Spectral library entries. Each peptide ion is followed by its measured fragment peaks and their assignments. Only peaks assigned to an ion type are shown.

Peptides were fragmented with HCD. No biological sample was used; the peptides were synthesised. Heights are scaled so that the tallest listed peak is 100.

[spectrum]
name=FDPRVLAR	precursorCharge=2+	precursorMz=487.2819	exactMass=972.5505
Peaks
356.23 100 y6++;
347.72 9 y6-NH3++;
458.31 5 y4+;
175.12 5 y1+;
537.35 3 internal PRVLA;
597.38 2 y5-NH3+;
466.31 2 internal PRVL;
254.16 2 internal PR;
299.19 2 y5-NH3++;
307.71 1 y5++;
120.08 1 immonium F;
359.24 1 y3+;
694.44 1 y6-NH3+;
158.09 1 y1-NH3+
Confidence in the match: 0.99

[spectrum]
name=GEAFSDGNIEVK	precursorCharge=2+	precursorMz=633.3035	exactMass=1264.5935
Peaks
861.43 100 y8+;
258.11 55 b3+;
187.07 39 b2+;
1008.50 39 y9+;
624.30 28 parent-H2O++;
774.40 28 y7+;
540.27 26 y10++;
1079.54 22 y10+;
377.18 19 a4+;
659.37 18 y6+;
405.18 17 b4+;
504.75 16 y9++;
159.08 14 a2+;
531.27 14 y10-H2O++;
147.11 11 y1+;
375.22 11 y3+;
191.12 11 internal AF-CO;
246.18 11 y2+;
219.11 8 internal AF;
492.21 6 b5+;
120.08 6 immonium F;
607.23 4 b6+;
1119.50 4 b11+;
488.31 3 y4+;
891.38 3 b9+;
843.42 3 y8-H2O+;
357.21 3 y3-H2O+;
495.75 3 y9-H2O++;
1020.42 3 b10+;
464.21 2 a5+;
874.36 2 b9-NH3+;
474.20 2 b5-H2O+;
306.15 2 internal AFS;
130.09 2 y1-NH3+;
1003.41 2 b10-NH3+;
589.22 2 b6-H2O+;
235.11 2 internal FS;
990.49 2 y9-H2O+;
1102.48 2 b11-NH3+;
421.17 1 internal AFSD;
602.35 1 y5+;
240.10 1 b3-H2O+;
129.10 1 y1-H2O+;
230.11 1 a3+;
1101.49 1 b11-H2O+;
604.79 1 y11++
Confidence in the match: 0.99

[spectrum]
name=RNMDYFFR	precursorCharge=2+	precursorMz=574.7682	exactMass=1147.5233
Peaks
517.22 100 b4+;
120.08 87 immonium F;
632.32 73 y4+;
566.26 70 parent-NH3++;
175.12 68 y1+;
680.28 42 b5+;
500.19 38 b4-NH3+;
305.16 30 y2-NH3+;
827.35 29 b6+;
799.36 26 a6+;
992.43 24 y7+;
158.09 20 y1-NH3+;
946.42 19 a7+;
157.11 18 y1-H2O+;
112.09 18 immonium R-NH3;
136.08 17 immonium Y;
663.26 16 b5-NH3+;
878.39 13 y6+;
254.12 12 b2-NH3+;
975.41 12 y7-NH3+;
747.35 11 y5+;
810.32 10 b6-NH3+;
322.19 9 y2+;
452.23 8 y3-NH3+;
974.42 8 b7+;
469.26 8 y3+;
267.15 7 internal FF-CO;
402.19 7 b3+;
374.20 6 a3+;
311.14 6 internal YF;
271.15 5 b2+;
283.14 5 internal YF-CO;
615.29 4 y4-NH3+;
361.12 4 internal NMD;
246.09 3 internal NM;
652.29 3 a5+;
295.14 3 internal FF;
957.40 3 b7-NH3+;
410.14 3 internal MDY;
385.16 3 b3-NH3+;
565.76 3 parent-H2O++
Confidence in the match: 0.99

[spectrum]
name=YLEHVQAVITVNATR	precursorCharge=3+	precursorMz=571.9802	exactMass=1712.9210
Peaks
661.36 100 y6+;
774.45 64 y7+;
841.42 61 b7+;
940.49 61 b8+;
461.25 60 y4+;
560.32 51 y5+;
421.21 17 b7++;
470.75 17 b8++;
566.31 15 parent-NH3+++;
1053.57 14 b9+;
136.08 13 immonium Y;
565.98 12 parent-H2O+++;
568.81 11 b10-H2O++;
201.12 11 internal TV;
173.13 10 internal TV-CO;
215.14 10 internal IT;
347.20 10 y3+;
577.81 9 b10++;
770.38 9 b6+;
387.73 9 y7++;
1136.61 9 b10-H2O+;
719.40 8 y13++;
642.32 7 b5+;
385.69 7 b6++;
175.12 7 y1+;
197.13 6 internal IT-H2O;
412.25 6 internal QAVI;
249.16 5 a2+;
331.18 5 y6++;
388.18 5 b3-H2O+
Confidence in the match: 0.99